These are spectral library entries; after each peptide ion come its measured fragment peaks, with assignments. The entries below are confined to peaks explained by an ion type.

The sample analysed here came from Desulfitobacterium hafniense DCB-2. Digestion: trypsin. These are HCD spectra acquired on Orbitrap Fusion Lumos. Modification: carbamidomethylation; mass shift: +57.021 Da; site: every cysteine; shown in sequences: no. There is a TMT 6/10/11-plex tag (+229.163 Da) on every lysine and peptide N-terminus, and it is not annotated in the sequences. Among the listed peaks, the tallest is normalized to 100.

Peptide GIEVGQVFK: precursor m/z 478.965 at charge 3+
101.0715 6 imm Q
102.0555 3 imm E
120.0814 20 imm F
157.0979 2 int VG
186.0883 12 int GQ
230.1714 22 intact tag
262.1773 3 y2++
285.1572 2 int VGQ
287.1933 10 b1
359.2511 1 y1-NH3
372.2831 11 a2
376.2781 52 y1
400.2782 23 b2
501.3264 14 a3
523.3472 91 y2
529.3215 100 b3
600.3953 9 a4
610.3791 2 b4-H2O
622.4158 22 y3
628.3903 32 b4
685.4120 32 b5
733.4484 3 y4-NH3
785.4756 15 a6
790.4700 3 y5-NH3
807.4958 2 y5
813.4705 29 b6
Chance of being right: 0.99

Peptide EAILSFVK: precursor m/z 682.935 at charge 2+
120.0812 6 imm F
157.1341 3 int AI-CO
185.1291 3 int AI
230.1711 89 intact tag
235.1087 2 int SF
331.2195 31 a1
359.2146 66 b1
376.2777 59 y1
402.2572 26 a2
430.2523 100 b2
475.3470 30 y2
515.3419 27 a3
543.3369 92 b3
622.4157 27 y3
628.4264 7 a4
656.4215 51 b4
673.9297 7 precursor-H2O++
691.4376 3 y4-H2O
709.4484 60 y4
715.4592 4 a5
725.4429 17 b5-H2O
743.4540 50 b5
804.5227 3 y5-H2O
822.5331 52 y5
862.5287 10 a6
872.5125 21 b6-H2O
890.5226 20 b6
935.6178 20 y6
961.5967 3 a7
989.5919 23 b7
1006.6544 26 y7
Chance of being right: 0.99

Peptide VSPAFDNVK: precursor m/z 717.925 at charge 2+
120.0814 4 imm F
157.0978 3 int SP-CO
169.0979 4 int PA
185.0928 3 int SP
230.1711 100 intact tag
256.1302 5 int SPA
301.2450 26 a1
329.2399 32 b1
376.2773 29 y1
377.1468 2 int FDN
388.2776 6 a2
416.2723 27 b2
431.1938 6 int PAFD
475.3459 11 y2
556.3672 5 a4
572.3624 5 y3-NH3
584.3625 9 b4
589.3885 28 y3
644.3062 3 int PAFDNV
703.4347 5 a5
704.4155 11 y4
708.9174 4 precursor-H2O++
731.4301 4 b5
846.4573 20 b6
851.4835 9 y5
922.5211 5 y6
932.5063 3 a7
960.4998 13 b7
1019.5731 23 y7
1031.5741 5 a8
1059.5656 5 b8
1088.5925 3 y8-H2O
1106.6042 21 y8
Chance of being right: 0.99